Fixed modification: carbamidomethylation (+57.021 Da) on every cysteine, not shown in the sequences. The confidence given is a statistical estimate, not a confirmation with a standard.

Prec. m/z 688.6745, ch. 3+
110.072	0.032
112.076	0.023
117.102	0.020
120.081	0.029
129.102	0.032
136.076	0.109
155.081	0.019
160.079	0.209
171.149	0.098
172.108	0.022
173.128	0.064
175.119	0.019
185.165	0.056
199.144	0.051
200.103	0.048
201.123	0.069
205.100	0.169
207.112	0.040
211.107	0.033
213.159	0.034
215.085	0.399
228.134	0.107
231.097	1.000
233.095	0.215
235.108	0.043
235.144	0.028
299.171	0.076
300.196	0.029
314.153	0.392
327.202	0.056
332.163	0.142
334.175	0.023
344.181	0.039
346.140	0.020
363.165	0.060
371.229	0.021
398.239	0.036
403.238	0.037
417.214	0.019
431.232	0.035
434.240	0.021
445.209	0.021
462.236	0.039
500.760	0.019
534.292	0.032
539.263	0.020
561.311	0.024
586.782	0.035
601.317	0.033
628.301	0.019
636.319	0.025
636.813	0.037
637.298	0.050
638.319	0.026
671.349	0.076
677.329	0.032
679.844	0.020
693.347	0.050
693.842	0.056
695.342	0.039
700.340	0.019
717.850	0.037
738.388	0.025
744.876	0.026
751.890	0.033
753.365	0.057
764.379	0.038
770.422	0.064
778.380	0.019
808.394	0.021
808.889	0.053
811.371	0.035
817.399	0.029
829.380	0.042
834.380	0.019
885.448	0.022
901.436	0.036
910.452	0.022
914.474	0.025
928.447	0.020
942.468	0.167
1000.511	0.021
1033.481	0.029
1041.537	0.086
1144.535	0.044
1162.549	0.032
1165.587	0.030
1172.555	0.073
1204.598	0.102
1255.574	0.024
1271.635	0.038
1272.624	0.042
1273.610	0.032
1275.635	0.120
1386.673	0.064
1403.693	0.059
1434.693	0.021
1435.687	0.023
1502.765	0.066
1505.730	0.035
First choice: MTVVQAYVGDVHYKEIPD [high, 99%]
Share of listed intensity explained: 63%
Backbone bonds with an ion: 13 of 17
Protein's organism: Homo sapiens
Neutral mass: 2063.002 Da
Order not shown by the fragments: M1-T2, G9-D10, K14-E15, P17-D18
Matched peaks: imm. H (110.072), imm. Y (136.076), VV-CO internal (171.149), QA-CO internal (172.108), TV-CO internal (173.128), VV internal (199.144), QA internal (200.103), TV internal (201.123), a2 (205.100), AY-CO internal (207.112), b2-H2O (215.085), VQ internal (228.134), y2 (231.097), b2 (233.095), AY internal (235.108), VQA internal (299.171), b3-H2O (314.153), VVQ internal (327.202), b3 (332.163), AYV internal (334.175), y3 (344.181), QAY internal (363.165), KEI internal (371.229), VVQA internal (398.239), a4 (403.238), b4 (431.232), VQAY internal (462.236), y8++ (500.760), YKEI internal (534.292), y10++ (586.782), y5 (601.317), y11++ (636.319), y12++ (717.850), y13++ (753.365), y6 (764.379), y14-H2O++ (808.394), y14-NH3++ (808.889), y14++ (817.399), y7 (901.436), y8 (1000.511), y10 (1172.555), y11 (1271.635), y12 (1434.693), y12 M+1 (1435.687), y13 (1505.730)

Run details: Taxonomy: Homo sapiens. MS2 fragmentation method: HCD.